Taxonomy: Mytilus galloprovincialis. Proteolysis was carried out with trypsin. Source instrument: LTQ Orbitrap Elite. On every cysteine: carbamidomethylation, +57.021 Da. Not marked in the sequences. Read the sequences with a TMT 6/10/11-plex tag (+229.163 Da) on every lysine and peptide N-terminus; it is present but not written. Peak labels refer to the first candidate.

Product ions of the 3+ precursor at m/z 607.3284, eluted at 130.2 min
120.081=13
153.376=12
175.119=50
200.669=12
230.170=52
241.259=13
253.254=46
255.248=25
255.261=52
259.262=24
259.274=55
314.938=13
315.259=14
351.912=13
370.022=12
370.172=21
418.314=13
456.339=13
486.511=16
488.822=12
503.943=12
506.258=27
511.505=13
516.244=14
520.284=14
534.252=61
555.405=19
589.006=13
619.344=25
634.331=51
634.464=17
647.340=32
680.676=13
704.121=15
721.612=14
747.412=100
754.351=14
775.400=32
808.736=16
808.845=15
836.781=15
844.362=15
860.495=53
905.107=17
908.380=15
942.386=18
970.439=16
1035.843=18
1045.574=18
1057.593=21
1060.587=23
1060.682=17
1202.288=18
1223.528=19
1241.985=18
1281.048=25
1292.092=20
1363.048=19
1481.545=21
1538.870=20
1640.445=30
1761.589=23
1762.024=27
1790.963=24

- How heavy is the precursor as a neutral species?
  1818.963 Da, from (m/z − 1.00728) × 3.

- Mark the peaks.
  y1+ +R	175.119
y4+ +PTF	520.284
y5+ +N	634.331
y6+ +L	747.412
y7+ +I	860.495
y9+ +NA	1045.574
b3+ +GCS	534.252
b4+ +L	647.340
b5+ +Q	775.400
b3-H2O+	516.244
a3+	506.258
a4+	619.344
immonium F	120.081
cleaved tag	230.170

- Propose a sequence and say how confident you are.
  GCSLQNAILNPTFR
Estimated probability: 0.99

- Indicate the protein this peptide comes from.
  Heat shock 70kDa protein 4 (MGAL_10B001456, A0A8B6HQH7), residues 376 to 389; it is shared, with other genes numbering 1.

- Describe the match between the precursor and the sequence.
  With a calculated m/z of 607.3277, the error comes to +1.1 ppm.

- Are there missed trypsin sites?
  Zero missed sites.

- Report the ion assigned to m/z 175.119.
  The ion y1+ gives the peak at m/z 175.119; it corresponds to the last residue (R), charge 1+.